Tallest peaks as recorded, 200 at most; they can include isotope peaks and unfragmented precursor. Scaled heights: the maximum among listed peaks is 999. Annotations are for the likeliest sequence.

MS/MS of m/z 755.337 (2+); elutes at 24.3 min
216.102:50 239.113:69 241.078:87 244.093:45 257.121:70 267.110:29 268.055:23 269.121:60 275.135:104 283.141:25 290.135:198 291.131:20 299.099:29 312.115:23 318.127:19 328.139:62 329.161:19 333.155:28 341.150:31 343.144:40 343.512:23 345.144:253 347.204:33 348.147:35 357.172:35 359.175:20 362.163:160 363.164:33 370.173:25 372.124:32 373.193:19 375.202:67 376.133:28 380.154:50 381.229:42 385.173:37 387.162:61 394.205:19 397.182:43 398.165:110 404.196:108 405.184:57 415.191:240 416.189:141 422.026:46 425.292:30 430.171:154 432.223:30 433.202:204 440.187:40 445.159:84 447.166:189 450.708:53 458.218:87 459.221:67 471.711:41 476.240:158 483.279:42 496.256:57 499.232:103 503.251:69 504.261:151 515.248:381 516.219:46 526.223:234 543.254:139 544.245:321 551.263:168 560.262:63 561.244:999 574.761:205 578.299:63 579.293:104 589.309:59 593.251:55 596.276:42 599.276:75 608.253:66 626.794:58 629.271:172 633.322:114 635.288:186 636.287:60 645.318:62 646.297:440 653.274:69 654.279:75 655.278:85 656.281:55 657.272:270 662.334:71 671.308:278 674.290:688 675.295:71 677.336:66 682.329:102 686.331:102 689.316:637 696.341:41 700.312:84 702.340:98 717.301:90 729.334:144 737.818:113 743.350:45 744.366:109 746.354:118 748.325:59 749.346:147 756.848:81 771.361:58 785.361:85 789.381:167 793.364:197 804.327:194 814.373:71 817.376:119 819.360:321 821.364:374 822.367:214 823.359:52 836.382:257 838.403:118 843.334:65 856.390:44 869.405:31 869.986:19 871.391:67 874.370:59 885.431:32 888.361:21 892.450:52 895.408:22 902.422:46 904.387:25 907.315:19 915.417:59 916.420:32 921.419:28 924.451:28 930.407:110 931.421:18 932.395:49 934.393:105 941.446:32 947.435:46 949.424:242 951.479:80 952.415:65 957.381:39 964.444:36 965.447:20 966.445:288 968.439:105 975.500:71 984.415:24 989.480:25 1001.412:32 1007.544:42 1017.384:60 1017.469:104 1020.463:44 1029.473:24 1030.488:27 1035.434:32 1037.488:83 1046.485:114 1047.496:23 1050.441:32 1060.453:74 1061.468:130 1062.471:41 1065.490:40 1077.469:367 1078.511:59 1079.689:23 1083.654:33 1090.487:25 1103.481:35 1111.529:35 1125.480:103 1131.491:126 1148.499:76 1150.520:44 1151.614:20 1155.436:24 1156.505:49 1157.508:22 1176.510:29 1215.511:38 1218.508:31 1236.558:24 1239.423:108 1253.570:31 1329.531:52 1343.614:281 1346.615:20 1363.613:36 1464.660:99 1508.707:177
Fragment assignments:
y2 +QQ	275.135
y3 +S	362.163
y4 +A	433.202
y6 +QQ	689.316
y7 +F	836.382
b2 +MW	318.127
b3 +E	447.166
b5 +NL	674.290
b6 +F	821.364
b7 +Q	949.424
b8 +Q	1077.469
b9 +A	1148.499
b11 +SQ	1363.613
y2-H2O	257.121
y3-NH3	345.144
y4-H2O	415.191
y5-H2O	543.254
y6-H2O	671.308
y7-NH3	819.360
y9-NH3	1046.485
b5-NH3	657.272
b6-NH3	804.327
b7-NH3	932.395
b8-NH3	1060.453
b9-NH3	1131.491
b10-NH3	1218.508
a2	290.135
a5	646.297
a6	793.364
a7	921.419
internal-ENL	357.172
internal-NLF	375.202
internal-WEN	430.171
y3 isotope	363.164
b5 isotope	675.295
b6 isotope	822.367
y9-NH3 isotope	1047.496
Sequences that fit:
1. MWENLFQQASQQ: secure
Modifications: none
Molecular formula: C66H96N18O21S
Calculated monoisotopic mass: 1508.6718 Da
Matched intensity: 36%
Observed mass: 1508.659 Da
Order not fixed by the main ion series: M1-W2, N4-L5

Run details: The digest was prepared with trypsin. MS used: timsTOF Pro.